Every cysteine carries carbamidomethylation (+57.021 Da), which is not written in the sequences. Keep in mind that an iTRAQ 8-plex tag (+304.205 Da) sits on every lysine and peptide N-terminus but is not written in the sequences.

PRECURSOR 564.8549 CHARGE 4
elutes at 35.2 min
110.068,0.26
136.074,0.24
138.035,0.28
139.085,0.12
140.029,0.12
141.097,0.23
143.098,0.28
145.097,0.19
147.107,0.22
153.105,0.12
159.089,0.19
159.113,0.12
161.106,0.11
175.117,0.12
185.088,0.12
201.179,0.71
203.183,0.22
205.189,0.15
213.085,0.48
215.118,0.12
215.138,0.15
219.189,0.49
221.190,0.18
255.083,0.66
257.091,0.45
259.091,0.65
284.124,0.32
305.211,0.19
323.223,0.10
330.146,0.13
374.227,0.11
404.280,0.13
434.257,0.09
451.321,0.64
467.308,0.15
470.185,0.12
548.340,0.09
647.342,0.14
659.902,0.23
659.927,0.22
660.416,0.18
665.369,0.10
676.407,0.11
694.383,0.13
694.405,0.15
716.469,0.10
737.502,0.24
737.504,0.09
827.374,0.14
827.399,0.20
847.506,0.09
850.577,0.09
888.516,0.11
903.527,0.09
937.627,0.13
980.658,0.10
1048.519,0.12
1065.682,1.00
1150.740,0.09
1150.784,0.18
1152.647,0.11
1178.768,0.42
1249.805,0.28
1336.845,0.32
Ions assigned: 305.211 [tag ion], 451.321 [y1], 548.340 [y2-17], 659.927 [b8-18(2+)], 660.416 [b8-17(2+)], 694.405 [y3], 716.469 [b9-18(2+)], 737.504 [b1], 903.527 [y5-17], 937.627 [b3], 1065.682 [b5], 1178.768 [b6], 1249.805 [b7], 1336.845 [b8]
Leading candidate: KLSAGIASILENK
Assignment confidence: 99%
Mods: only the fixed ones | Elemental formula: C80[13C]21H178N25[15N]3O28 | Calculated monoisotopic mass: 2255.3981 Da | Share of listed intensity explained: 27% | Backbone bonds with an ion: 8 of 12

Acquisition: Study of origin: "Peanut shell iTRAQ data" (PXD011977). Biological source: Arachis hypogaea. Recorded for this sample: run type: fraction series; material: shell; extract: high-pH reversed-phase peptide fraction; itraq channels: mixed treatment conditions. The proteins had been digested by trypsin. Data were collected on TripleTOF 5600.